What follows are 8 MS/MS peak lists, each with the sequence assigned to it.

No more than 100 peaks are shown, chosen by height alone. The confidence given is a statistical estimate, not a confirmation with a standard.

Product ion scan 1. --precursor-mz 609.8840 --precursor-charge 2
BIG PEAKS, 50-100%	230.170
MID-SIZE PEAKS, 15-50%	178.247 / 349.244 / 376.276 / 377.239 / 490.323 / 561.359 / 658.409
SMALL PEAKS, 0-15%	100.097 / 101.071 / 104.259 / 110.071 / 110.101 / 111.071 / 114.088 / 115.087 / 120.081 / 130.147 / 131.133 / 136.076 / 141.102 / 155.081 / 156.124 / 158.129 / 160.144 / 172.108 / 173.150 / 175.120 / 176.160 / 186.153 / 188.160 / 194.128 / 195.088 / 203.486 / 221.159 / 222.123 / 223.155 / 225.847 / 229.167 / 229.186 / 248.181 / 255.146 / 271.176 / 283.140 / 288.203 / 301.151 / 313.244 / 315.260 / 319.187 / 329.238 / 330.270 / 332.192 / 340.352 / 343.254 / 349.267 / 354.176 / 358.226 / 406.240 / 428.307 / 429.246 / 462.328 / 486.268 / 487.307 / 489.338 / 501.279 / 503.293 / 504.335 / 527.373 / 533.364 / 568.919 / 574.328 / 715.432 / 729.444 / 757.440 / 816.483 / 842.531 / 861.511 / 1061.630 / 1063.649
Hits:
* [TMT6plex]-FIAPGQK[TMT6plex], probability 0.99
PTMs: a TMT 6/10/11-plex tag on the N-terminus and a TMT 6/10/11-plex tag on K7
Molecular formula: C52[13C]8H97N11[15N]2O13
Intensity explained: 67%
Protein's organism: Homo sapiens
Peak annotations:
m/z 101.071: immonium Q
m/z 120.081: immonium F
m/z 130.147: reporter ion
m/z 131.133: reporter ion
m/z 155.081: internal PG
m/z 230.170: cleaved tag
m/z 283.140: internal PGQ
m/z 349.244: a1
m/z 354.176: internal APGQ
m/z 376.276: y1
m/z 377.239: b1
m/z 462.328: a2
m/z 487.307: y2-NH3
m/z 490.323: b2
m/z 504.335: y2
m/z 533.364: a3
m/z 561.359: b3
m/z 658.409: b4
m/z 715.432: b5
m/z 729.444: y5
m/z 842.531: y6

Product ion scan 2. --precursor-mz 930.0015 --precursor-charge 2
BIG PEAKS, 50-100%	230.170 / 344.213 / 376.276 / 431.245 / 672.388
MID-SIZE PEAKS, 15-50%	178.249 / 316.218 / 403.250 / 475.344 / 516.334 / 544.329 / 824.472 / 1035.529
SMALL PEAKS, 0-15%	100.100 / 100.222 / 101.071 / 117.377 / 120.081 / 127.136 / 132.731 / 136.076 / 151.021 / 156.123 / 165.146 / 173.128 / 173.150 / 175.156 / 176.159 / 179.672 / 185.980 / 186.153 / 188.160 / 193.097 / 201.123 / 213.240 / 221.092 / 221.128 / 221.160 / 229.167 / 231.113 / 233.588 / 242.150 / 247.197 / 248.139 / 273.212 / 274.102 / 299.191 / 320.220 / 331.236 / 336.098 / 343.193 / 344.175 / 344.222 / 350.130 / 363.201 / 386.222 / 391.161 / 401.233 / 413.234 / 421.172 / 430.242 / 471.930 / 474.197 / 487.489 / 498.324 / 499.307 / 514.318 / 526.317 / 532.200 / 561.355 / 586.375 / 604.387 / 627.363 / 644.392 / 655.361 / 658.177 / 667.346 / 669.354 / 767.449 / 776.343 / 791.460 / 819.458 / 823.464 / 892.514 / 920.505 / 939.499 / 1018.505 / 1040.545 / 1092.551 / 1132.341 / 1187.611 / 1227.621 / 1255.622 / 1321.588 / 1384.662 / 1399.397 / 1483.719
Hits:
* [TMT6plex]-NSIQFTDGYEVK[TMT6plex], probability 0.99
PTMs: a TMT 6/10/11-plex tag on the N-terminus and a TMT 6/10/11-plex tag on K12
Molecular formula: C78[13C]8H133N17[15N]2O26
Intensity explained: 78%
Protein's organism: Homo sapiens
Peak annotations:
m/z 101.071: immonium Q
m/z 120.081: immonium F
m/z 127.136: reporter ion
m/z 136.076: immonium Y
m/z 173.128: internal SI-CO
m/z 193.097: internal GY-CO
m/z 201.123: internal SI
m/z 221.092: internal GY
m/z 230.170: cleaved tag
m/z 242.150: internal IQ
m/z 274.102: internal TDG
m/z 316.218: a1
m/z 344.213: b1
m/z 376.276: y1
m/z 403.250: a2
m/z 413.234: b2-H2O
m/z 421.172: internal FTDG
m/z 431.245: b2
m/z 475.344: y2
m/z 516.334: a3
m/z 526.317: b3-H2O
m/z 544.329: b3
m/z 586.375: y3-H2O
m/z 604.387: y3
m/z 644.392: a4
m/z 655.361: b4-NH3
m/z 672.388: b4
m/z 767.449: y4
m/z 791.460: a5
m/z 819.458: b5
m/z 824.472: y5
m/z 892.514: a6
m/z 920.505: b6
m/z 939.499: y6
m/z 1018.505: b7-NH3
m/z 1035.529: b7
m/z 1040.545: y7
m/z 1092.551: b8
m/z 1187.611: y8
m/z 1227.621: a9
m/z 1255.622: b9
m/z 1384.662: b10
m/z 1483.719: b11

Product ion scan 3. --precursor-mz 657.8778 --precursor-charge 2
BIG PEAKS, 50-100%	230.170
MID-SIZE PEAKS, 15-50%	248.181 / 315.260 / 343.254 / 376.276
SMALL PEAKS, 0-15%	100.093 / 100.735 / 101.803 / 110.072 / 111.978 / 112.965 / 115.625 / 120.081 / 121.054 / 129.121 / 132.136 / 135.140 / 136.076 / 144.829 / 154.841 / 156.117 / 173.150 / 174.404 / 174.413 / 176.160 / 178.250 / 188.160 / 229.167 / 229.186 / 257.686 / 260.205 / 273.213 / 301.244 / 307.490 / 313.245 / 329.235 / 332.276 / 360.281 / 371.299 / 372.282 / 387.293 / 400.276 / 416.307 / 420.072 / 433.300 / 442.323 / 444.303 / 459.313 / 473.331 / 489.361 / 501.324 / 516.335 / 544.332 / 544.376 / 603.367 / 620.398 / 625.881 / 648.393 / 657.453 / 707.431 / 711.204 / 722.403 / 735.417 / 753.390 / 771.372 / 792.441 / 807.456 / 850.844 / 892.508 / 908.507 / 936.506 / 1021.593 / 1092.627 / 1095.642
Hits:
* [TMT6plex]-LTGFSGM[Oxidation]K[TMT6plex], probability 0.99
PTMs: a TMT 6/10/11-plex tag on the N-terminus, oxidation on M7 and a TMT 6/10/11-plex tag on K8
Molecular formula: C53[13C]8H101N11[15N]2O16S
Intensity explained: 55%
Protein's organism: Homo sapiens
Peak annotations:
m/z 120.081: immonium F
m/z 230.170: cleaved tag
m/z 315.260: a1
m/z 343.254: b1
m/z 376.276: y1
m/z 416.307: a2
m/z 444.303: b2
m/z 459.313: y2-CH4SO
m/z 473.331: a3
m/z 501.324: b3
m/z 516.335: y3-CH4SO
m/z 603.367: y4-CH4SO
m/z 620.398: a4
m/z 625.881: p-CH4SO²⁺
m/z 648.393: b4
m/z 707.431: a5
m/z 735.417: b5
m/z 792.441: b6
m/z 807.456: y6-CH4SO
m/z 908.507: y7-CH4SO

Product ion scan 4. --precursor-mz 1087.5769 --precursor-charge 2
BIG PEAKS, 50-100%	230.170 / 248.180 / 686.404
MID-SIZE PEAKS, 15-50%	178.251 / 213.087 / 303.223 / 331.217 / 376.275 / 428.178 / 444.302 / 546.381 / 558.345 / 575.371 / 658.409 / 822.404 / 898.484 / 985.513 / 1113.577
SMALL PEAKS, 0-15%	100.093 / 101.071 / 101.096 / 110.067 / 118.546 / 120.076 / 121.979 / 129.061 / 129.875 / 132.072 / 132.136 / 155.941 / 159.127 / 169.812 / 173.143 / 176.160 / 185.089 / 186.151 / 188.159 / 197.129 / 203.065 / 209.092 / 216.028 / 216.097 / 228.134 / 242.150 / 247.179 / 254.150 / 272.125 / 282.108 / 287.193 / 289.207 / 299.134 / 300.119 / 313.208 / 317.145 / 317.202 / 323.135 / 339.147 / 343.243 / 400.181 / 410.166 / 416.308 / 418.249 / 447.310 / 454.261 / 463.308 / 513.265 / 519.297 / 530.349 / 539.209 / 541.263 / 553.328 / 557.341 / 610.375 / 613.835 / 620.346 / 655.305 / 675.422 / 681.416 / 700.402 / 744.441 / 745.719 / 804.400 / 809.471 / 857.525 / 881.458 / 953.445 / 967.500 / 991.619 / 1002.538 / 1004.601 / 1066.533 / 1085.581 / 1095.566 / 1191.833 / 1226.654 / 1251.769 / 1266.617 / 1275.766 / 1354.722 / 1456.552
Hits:
* [TMT6plex]-STTTSDMIAEVGAAFSK[TMT6plex], probability 0.90
PTMs: a TMT 6/10/11-plex tag on the N-terminus and a TMT 6/10/11-plex tag on K17
Molecular formula: C88[13C]8H158N20[15N]2O32S
Intensity explained: 23%
Protein's organism: Homo sapiens
Peak annotations:
m/z 230.170: cleaved tag
m/z 289.207: a1
m/z 317.202: b1
m/z 376.275: y1
m/z 418.249: b2
m/z 463.308: y2
m/z 519.297: b3
m/z 610.375: y3
m/z 620.346: b4
m/z 681.416: y4
m/z 804.400: b6-H2O
m/z 809.471: y6
m/z 822.404: b6
m/z 953.445: b7
m/z 1066.533: b8
m/z 1266.617: b10

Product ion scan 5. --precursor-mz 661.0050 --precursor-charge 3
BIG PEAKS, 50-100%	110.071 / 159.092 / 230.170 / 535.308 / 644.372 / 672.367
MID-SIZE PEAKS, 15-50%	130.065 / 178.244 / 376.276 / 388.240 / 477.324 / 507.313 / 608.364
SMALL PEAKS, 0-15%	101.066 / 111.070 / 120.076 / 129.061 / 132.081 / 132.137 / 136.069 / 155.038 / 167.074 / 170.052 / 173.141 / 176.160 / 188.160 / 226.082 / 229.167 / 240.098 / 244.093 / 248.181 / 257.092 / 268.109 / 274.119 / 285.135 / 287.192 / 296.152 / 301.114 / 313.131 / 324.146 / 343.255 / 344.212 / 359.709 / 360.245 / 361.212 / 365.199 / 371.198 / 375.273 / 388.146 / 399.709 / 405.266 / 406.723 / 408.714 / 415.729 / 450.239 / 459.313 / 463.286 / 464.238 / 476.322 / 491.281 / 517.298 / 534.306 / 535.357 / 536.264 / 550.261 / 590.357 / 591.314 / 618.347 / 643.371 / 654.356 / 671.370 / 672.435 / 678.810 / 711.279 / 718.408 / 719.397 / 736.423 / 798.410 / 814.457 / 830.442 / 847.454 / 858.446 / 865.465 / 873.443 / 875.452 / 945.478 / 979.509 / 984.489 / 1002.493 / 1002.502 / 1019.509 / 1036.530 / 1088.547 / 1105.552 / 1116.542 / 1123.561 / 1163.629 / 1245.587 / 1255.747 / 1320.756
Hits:
* [TMT6plex]-GTFHWSGNEQMTK[TMT6plex], probability 0.99
PTMs: a TMT 6/10/11-plex tag on the N-terminus and a TMT 6/10/11-plex tag on K13
Molecular formula: C82[13C]8H135N21[15N]2O25S
Intensity explained: 82%
Protein's organism: Homo sapiens
Peak annotations:
m/z 110.071: immonium H
m/z 159.092: immonium W
m/z 226.082: internal NE-H2O
m/z 230.170: cleaved tag
m/z 244.093: internal NE
m/z 274.119: internal WS
m/z 285.135: internal FH
m/z 287.192: b1
m/z 296.152: internal HW-CO
m/z 301.114: internal GNE
m/z 324.146: internal HW
m/z 359.709: y4-H2O²⁺
m/z 360.245: a2
m/z 376.276: y1
m/z 388.146: internal SGNE
m/z 388.240: b2
m/z 459.313: y2-H2O
m/z 464.238: b6-H2O²⁺
m/z 477.324: y2
m/z 507.313: a3
m/z 517.298: b3-H2O
m/z 535.308: b3
m/z 550.261: b8-NH3²⁺
m/z 590.357: y3-H2O
m/z 608.364: y3
m/z 644.372: a4
m/z 654.356: b4-H2O
m/z 672.367: b4
m/z 678.810: b10-NH3²⁺
m/z 718.408: y4-H2O
m/z 719.397: y4-NH3
m/z 736.423: y4
m/z 847.454: y5-H2O
m/z 858.446: b5
m/z 865.465: y5
m/z 945.478: b6
m/z 979.509: y6
m/z 984.489: b7-H2O
m/z 1002.502: b7
m/z 1019.509: y7-NH3
m/z 1036.530: y7
m/z 1088.547: a8
m/z 1105.552: y8-H2O
m/z 1116.542: b8
m/z 1123.561: y8
m/z 1245.587: b9

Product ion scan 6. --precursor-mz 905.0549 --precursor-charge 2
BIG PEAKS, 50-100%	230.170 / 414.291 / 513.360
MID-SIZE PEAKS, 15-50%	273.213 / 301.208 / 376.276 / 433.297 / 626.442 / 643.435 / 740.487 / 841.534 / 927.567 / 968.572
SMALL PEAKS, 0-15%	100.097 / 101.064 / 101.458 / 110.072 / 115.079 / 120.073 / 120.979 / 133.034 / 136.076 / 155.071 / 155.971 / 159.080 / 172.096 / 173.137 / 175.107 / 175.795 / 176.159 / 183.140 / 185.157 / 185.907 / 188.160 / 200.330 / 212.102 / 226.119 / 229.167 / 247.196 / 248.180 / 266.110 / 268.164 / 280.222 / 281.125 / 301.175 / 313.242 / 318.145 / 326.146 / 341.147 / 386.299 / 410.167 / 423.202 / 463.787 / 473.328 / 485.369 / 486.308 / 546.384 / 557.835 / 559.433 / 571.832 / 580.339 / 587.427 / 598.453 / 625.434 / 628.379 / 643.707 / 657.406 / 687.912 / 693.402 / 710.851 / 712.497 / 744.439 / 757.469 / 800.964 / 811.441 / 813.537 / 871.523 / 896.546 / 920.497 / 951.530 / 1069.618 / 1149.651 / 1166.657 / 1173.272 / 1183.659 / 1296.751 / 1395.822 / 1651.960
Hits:
* [TMT6plex]-ALVLNTPNNPLGK[TMT6plex], probability 0.99
PTMs: a TMT 6/10/11-plex tag on the N-terminus and a TMT 6/10/11-plex tag on K13
Molecular formula: C76[13C]8H143N19[15N]2O22
Intensity explained: 76%
Protein's organism: Homo sapiens
Peak annotations:
m/z 212.102: internal PN
m/z 230.170: cleaved tag
m/z 268.164: internal PLG
m/z 273.213: a1
m/z 301.208: b1
m/z 326.146: internal PNN
m/z 376.276: y1
m/z 386.299: a2
m/z 414.291: b2
m/z 423.202: internal PNNP
m/z 433.297: y2
m/z 485.369: a3
m/z 513.360: b3
m/z 546.384: y3
m/z 598.453: a4
m/z 626.442: b4
m/z 643.435: y4
m/z 740.487: b5
m/z 757.469: y5
m/z 813.537: a6
m/z 841.534: b6
m/z 871.523: y6
m/z 896.546: p-NH3²⁺
m/z 968.572: y7
m/z 1069.618: y8
m/z 1149.651: b9-NH3
m/z 1166.657: b9
m/z 1183.659: y9
m/z 1296.751: y10
m/z 1395.822: y11

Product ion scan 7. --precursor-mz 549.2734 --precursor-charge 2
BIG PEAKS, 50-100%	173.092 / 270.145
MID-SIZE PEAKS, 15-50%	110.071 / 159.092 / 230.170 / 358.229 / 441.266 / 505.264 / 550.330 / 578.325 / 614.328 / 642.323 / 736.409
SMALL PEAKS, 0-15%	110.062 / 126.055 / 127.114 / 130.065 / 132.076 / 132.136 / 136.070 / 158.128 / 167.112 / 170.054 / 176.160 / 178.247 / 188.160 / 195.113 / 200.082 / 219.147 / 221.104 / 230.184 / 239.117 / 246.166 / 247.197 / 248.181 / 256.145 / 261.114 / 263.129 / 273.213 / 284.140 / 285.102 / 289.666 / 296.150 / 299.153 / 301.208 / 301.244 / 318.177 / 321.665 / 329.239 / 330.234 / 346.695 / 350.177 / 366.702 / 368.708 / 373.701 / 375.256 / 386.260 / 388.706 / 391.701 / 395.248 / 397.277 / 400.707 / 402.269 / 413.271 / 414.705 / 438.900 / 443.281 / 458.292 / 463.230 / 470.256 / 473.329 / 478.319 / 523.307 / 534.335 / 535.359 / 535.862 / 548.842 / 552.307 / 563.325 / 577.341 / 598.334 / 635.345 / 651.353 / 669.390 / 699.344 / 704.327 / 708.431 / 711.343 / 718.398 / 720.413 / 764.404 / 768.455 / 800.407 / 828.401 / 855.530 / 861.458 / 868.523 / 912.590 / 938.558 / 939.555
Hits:
* [TMT6plex]-QM[Oxidation]HWPPG, probability 0.95
PTMs: a TMT 6/10/11-plex tag on the N-terminus and oxidation on M2
Molecular formula: C47[13C]4H73N12[15N]O12S
Intensity explained: 69%
Protein's organism: Homo sapiens
Peak annotations:
m/z 110.071: immonium H
m/z 159.092: immonium W
m/z 173.092: y2
m/z 195.113: internal PP
m/z 230.170: cleaved tag
m/z 256.145: internal WP-CO
m/z 270.145: y3
m/z 284.140: internal WP
m/z 285.102: internal M[Oxidation]H
m/z 330.234: a1
m/z 358.229: b1
m/z 414.705: b4²⁺
m/z 441.266: b2-CH4SO
m/z 463.230: b5²⁺
m/z 505.264: b2
m/z 578.325: b3-CH4SO
m/z 614.328: a3
m/z 642.323: b3
m/z 764.404: b4-CH4SO
m/z 800.407: a4
m/z 828.401: b4
m/z 861.458: b5-CH4SO

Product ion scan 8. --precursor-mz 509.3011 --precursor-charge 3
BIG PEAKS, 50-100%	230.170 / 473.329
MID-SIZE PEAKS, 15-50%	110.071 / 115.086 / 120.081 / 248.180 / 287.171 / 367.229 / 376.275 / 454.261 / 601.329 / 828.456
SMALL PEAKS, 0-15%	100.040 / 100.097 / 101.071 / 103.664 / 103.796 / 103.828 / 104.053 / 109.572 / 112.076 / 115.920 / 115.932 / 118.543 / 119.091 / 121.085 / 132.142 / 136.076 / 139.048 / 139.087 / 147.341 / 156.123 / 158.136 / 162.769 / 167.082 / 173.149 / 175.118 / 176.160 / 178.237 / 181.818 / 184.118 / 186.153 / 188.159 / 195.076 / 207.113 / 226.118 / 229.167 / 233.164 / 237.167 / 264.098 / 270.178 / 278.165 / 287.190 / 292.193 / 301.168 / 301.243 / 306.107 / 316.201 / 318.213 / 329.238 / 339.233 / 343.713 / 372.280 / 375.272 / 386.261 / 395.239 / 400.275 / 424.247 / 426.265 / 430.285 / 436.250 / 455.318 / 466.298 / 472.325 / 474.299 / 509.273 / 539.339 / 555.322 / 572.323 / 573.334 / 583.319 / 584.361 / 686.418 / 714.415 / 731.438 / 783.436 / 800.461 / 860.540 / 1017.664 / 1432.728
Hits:
* [TMT6plex]-HSFINPQPK[TMT6plex], probability 0.99
PTMs: a TMT 6/10/11-plex tag on the N-terminus and a TMT 6/10/11-plex tag on K9
Molecular formula: C65[13C]8H114N16[15N]2O17
Intensity explained: 66%
Protein's organism: Homo sapiens
Peak annotations:
m/z 101.071: immonium Q
m/z 110.071: immonium H
m/z 120.081: immonium F
m/z 121.085: immonium F M+1
m/z 184.118: b1²⁺
m/z 226.118: internal PQ
m/z 230.170: cleaved tag
m/z 237.167: y2²⁺
m/z 301.168: b3²⁺
m/z 339.233: a1
m/z 367.229: b1
m/z 376.275: y1
m/z 426.265: a2
m/z 436.250: b2-H2O
m/z 454.261: b2
m/z 455.318: y2-H2O
m/z 473.329: y2
m/z 573.334: a3
m/z 583.319: b3-H2O
m/z 584.361: y3-NH3
m/z 601.329: b3
m/z 686.418: a4
m/z 714.415: b4
m/z 800.461: a5
m/z 828.456: b5

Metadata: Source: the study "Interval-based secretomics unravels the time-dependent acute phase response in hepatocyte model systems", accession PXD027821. The sample derives from Homo sapiens. Enzymatic digestion was performed using trypsin. Data acquired on Q Exactive.